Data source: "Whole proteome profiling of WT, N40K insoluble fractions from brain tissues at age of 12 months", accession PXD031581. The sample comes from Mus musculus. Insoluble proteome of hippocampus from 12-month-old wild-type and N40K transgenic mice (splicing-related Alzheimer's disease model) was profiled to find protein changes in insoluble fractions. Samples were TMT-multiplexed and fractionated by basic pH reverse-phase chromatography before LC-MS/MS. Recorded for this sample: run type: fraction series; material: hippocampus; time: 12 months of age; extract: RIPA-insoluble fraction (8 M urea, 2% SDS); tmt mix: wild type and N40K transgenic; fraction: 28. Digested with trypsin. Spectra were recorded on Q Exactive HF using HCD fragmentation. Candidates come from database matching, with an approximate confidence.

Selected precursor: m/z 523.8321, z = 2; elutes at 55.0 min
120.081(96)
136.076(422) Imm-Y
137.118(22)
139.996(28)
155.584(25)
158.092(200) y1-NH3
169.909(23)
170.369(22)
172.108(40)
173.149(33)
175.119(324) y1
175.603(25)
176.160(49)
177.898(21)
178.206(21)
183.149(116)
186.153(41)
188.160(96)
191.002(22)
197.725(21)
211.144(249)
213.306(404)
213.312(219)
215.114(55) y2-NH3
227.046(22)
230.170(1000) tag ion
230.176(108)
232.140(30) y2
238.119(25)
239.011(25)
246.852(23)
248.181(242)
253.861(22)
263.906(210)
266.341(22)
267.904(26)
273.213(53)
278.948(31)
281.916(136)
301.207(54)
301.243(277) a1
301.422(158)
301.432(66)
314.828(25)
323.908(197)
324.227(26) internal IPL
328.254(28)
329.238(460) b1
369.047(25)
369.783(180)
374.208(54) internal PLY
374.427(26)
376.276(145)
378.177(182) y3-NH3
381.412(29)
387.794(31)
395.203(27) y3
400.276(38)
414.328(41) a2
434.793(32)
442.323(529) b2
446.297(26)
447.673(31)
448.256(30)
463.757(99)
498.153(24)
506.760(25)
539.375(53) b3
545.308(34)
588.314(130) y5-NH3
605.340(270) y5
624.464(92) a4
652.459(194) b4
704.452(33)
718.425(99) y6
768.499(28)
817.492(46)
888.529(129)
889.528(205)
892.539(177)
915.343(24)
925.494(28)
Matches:
1. [TMT6plex]-VIPLYGR - confident, 99%
Precursor error: +0.9 ppm; Matched intensity: 50%; Bond coverage: 6 of 6; Source protein: E3 ubiquitin-protein ligase RNF185 (Rnf185, Q91YT2); Location: 88-94; Species: Mus musculus